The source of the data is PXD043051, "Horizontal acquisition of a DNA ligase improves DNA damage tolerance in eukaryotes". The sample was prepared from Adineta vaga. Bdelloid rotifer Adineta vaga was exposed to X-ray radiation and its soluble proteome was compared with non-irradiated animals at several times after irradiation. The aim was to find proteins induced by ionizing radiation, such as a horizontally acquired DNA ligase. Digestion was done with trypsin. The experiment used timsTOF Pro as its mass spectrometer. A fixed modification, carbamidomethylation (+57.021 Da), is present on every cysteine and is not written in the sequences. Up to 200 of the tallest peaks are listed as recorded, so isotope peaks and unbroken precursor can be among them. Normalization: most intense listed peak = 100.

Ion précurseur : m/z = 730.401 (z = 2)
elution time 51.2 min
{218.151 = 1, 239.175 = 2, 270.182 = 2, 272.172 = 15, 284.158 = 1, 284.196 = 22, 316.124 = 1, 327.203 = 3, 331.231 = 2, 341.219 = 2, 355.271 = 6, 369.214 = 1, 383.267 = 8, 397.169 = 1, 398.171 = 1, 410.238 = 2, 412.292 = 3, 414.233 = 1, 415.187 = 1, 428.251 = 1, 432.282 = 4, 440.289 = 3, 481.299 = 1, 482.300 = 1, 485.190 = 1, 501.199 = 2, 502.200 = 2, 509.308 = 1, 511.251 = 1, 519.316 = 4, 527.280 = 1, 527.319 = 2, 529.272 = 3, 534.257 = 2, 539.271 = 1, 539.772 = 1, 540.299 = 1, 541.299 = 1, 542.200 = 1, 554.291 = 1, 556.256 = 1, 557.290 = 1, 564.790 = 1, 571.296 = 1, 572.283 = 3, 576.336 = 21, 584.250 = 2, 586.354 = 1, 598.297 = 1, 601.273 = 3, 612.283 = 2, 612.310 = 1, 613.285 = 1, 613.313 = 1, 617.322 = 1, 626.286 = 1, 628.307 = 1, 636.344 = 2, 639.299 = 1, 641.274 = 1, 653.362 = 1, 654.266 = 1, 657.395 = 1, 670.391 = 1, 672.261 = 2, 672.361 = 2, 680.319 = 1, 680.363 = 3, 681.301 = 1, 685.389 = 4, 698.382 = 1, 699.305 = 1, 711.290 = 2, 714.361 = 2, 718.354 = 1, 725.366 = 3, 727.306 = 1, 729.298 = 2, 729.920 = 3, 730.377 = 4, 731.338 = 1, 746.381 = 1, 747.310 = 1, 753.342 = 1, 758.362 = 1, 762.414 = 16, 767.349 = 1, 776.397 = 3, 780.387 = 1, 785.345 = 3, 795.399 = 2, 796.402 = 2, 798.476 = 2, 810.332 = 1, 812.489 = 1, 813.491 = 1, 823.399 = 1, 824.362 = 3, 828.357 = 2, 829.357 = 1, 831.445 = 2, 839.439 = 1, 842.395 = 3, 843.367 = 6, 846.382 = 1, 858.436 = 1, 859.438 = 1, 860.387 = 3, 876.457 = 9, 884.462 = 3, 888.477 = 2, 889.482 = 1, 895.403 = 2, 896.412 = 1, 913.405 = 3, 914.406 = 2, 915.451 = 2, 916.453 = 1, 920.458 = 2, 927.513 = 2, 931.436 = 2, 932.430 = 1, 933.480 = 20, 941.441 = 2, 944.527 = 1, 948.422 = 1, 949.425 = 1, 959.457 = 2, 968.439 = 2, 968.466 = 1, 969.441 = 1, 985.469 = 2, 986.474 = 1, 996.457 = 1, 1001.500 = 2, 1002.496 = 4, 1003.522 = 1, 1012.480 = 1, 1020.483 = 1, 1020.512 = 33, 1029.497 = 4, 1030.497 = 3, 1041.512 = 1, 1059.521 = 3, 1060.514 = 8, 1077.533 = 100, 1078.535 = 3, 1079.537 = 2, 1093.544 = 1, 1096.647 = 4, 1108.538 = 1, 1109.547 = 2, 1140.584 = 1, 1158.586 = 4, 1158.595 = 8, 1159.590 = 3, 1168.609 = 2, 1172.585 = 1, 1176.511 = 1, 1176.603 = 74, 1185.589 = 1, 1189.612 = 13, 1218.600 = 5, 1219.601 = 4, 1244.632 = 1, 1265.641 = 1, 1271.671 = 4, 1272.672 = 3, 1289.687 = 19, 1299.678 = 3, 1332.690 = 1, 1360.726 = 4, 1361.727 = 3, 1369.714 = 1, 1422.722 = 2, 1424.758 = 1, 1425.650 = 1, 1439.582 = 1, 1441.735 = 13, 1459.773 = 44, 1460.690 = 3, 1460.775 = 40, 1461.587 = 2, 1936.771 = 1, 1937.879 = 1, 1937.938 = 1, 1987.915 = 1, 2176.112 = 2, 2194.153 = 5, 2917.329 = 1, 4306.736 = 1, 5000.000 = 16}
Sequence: VAIVGSGNWGSTIAK
Conf.: 99%
Modified residues: none
Chemical formula: C65H106N18O20
Theoretical neutral mass: 1458.7831 Da
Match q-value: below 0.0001
Precursor neutral mass: 1458.787 Da
Order not fixed by the main ion series: A14-K15
Ion assignments:
m/z 218.151: y2
m/z 270.182: int(IVG)
m/z 284.196: b3
m/z 316.124: int(GSGN)
m/z 331.231: y3
m/z 341.219: int(AIVG)
m/z 355.271: a4
m/z 383.267: b4
m/z 412.292: a5
m/z 432.282: y4
m/z 440.289: b5
m/z 509.308: b6-H2O
m/z 519.316: y5
m/z 527.319: b6
m/z 539.271: y11 2+
m/z 539.772: y11 2+ 13C
m/z 576.336: y6
m/z 636.344: y13-H2O 2+
m/z 670.391: a8
m/z 698.382: b8
m/z 762.414: y7
m/z 876.457: y8
m/z 884.462: b9
m/z 933.480: y9
m/z 1002.496: y10-H2O
m/z 1020.512: y10
m/z 1059.521: y11-H2O
m/z 1060.514: y11-NH3
m/z 1077.533: y11
m/z 1078.535: y11 13C
m/z 1079.537: y11 13C2
m/z 1158.586: y12-H2O
m/z 1159.590: y12-H2O 13C
m/z 1176.603: y12
m/z 1271.671: y13-H2O
m/z 1272.672: y13-H2O 13C
m/z 1289.687: y13
m/z 1360.726: y14
m/z 1361.727: y14 13C